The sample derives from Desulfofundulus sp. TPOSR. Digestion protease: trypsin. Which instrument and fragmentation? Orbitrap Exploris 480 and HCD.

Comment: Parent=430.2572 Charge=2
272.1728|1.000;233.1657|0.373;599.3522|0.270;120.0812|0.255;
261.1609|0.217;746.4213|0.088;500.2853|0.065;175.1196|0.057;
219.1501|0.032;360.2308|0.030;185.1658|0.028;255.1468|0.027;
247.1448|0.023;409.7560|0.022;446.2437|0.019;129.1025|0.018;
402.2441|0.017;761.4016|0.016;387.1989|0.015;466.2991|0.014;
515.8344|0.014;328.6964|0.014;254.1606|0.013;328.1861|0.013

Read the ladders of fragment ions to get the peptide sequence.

Since the precursor at m/z 430.2572 has charge 2+, its neutral mass is 858.500 Da.

y-ion series, C-terminus onward, starting at 19.018 (water plus a proton):
y1 175.1196: +156.1018 = R
y2 272.1728: +97.0532 = P
y3 387.1989: +115.0261 = D
y4 500.2853: +113.0864 = L/I
y5 599.3522: +99.0669 = V
y6 746.4213: +147.0691 = F
Mass difference, last y ion to MH+: 113.09 = L/I

With a proton (1.007) as the starting point, the b ladder from the N-terminus reads:
b2 261.1609: +260.1536 = possibly F + L/I
b3 360.2308: +99.0699 = V

The matched peptide reads LFVIDPR and has a calculated mass of 858.496 Da. Telling L from I takes more than these masses.

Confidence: 0.99
Matched peaks: imm(F) = 120.0812 | y1 = 175.1196 | FV-CO internal = 219.1501 | a2 = 233.1657 | FV internal = 247.1448 | y2-H2O = 254.1606 | y2-NH3 = 255.1468 | b2 = 261.1609 | y2 = 272.1728 | VID internal = 328.1861 | b3 = 360.2308 | y3 = 387.1989 | y4 = 500.2853 | y5 = 599.3522 | y6 = 746.4213